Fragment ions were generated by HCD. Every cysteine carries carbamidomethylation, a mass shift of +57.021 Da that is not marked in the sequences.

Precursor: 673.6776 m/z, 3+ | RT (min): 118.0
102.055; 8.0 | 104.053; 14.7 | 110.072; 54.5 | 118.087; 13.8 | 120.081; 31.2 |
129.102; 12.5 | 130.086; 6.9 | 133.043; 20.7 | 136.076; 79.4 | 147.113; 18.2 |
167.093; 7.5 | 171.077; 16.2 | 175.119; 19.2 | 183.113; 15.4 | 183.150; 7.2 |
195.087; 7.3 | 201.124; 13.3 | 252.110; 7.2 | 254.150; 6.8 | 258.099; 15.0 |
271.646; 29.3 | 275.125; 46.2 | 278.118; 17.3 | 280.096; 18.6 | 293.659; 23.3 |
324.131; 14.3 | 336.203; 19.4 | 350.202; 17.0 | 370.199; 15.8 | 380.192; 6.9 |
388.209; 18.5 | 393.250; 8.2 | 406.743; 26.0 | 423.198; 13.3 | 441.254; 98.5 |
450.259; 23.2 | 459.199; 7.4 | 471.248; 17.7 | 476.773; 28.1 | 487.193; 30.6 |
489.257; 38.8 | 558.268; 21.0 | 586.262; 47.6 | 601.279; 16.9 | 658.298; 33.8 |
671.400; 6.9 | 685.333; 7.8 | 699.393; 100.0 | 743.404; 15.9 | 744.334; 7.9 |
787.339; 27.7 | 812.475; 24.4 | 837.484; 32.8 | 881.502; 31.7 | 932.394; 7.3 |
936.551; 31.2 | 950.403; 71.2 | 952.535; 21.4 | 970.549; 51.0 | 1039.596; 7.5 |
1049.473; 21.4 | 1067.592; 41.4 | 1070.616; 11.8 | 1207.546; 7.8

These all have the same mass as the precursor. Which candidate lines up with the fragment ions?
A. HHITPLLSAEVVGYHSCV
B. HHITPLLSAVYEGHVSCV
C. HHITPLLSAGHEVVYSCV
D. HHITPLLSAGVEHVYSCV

HHITPLLSAVYEGHVSCV, labeled B. b and y ions matched in the spectrum: 14 for A, 18 for B, 14 for C and 14 for D.

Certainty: 0.99
Assigned peaks: 118.087 = y1, 278.118 = y2, 601.279 = y5, 658.298 = y6, 787.339 = y7, 950.403 = y8, 1049.473 = y9, 1207.546 = y11, 275.125 = b2, 388.209 = b3, 489.257 = b4, 293.659 = b5++, 699.393 = b6, 350.202 = b6++, 812.475 = b7, 406.743 = b7++, 450.259 = b8++, 970.549 = b9, 932.394 = y8-H2O, 370.199 = b3-H2O, 471.248 = b4-H2O, 881.502 = b8-H2O, 441.254 = b8-H2O++, 952.535 = b9-H2O, 476.773 = b9-H2O++, 671.400 = a6, 167.093 = GH-CO internal, 183.113 = LS-H2O internal, 195.087 = GH internal, 201.124 = LS internal, 324.131 = EGH internal, 423.198 = EGHV internal, 487.193 = YEGH internal, 102.055 = E immonium, 110.072 = H immonium, 133.043 = C(cam) immonium, 136.076 = Y immonium